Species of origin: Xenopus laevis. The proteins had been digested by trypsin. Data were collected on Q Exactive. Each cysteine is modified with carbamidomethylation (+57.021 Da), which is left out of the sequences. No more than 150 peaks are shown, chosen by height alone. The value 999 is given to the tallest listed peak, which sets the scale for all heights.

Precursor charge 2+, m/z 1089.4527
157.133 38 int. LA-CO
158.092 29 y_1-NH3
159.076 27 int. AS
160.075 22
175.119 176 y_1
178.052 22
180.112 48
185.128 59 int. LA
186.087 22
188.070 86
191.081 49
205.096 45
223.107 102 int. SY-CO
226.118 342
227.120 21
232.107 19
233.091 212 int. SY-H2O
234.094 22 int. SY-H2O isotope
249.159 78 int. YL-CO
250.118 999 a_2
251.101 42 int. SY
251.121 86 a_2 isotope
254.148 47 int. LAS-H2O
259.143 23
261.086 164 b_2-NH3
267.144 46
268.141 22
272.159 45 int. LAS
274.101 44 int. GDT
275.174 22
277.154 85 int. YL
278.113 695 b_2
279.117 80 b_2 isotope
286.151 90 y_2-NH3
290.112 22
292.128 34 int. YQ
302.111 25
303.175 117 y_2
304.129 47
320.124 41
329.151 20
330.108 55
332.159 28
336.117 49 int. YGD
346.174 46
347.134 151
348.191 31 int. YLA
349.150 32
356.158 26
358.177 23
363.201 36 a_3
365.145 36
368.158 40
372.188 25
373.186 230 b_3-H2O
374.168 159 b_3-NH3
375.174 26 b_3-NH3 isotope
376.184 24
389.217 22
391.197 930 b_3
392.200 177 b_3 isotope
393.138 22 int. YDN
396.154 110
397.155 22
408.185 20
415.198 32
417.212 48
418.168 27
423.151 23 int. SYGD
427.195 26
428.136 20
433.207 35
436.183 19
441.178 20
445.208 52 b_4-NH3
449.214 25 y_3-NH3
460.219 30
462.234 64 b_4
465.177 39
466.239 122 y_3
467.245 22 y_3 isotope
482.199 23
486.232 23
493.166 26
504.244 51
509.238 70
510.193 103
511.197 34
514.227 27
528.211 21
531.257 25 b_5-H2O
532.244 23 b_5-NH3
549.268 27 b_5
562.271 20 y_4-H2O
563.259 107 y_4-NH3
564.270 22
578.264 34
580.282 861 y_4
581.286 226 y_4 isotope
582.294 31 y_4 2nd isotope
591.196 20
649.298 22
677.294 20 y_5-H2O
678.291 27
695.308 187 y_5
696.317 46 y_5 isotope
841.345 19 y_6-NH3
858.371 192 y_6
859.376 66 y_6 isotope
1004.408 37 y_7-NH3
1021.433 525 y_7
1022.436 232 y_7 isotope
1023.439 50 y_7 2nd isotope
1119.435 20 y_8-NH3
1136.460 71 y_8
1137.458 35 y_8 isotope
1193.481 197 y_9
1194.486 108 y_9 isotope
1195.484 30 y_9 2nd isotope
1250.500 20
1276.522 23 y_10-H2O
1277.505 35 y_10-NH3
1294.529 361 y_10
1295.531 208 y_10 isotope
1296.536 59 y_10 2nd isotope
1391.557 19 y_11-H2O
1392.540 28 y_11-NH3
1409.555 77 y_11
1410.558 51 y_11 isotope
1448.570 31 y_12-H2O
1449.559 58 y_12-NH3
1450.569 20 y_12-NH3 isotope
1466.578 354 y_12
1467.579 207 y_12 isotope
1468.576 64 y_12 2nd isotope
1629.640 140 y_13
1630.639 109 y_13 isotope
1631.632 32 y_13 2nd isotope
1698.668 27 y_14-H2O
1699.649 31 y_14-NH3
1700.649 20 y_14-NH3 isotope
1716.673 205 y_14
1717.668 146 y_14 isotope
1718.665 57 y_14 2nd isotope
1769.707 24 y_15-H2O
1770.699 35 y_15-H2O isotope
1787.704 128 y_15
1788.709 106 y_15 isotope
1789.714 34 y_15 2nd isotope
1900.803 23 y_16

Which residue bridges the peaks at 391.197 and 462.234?
They sit 71.037 apart, and that matches alanine (A) (residue mass 71.037).

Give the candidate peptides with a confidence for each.
  NYLASYGDTGDYYDNYQR, confident, 99%

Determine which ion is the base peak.
Peak m/z 250.118 -> a_2: the first 2 residues (NY), charge 1+, minus CO.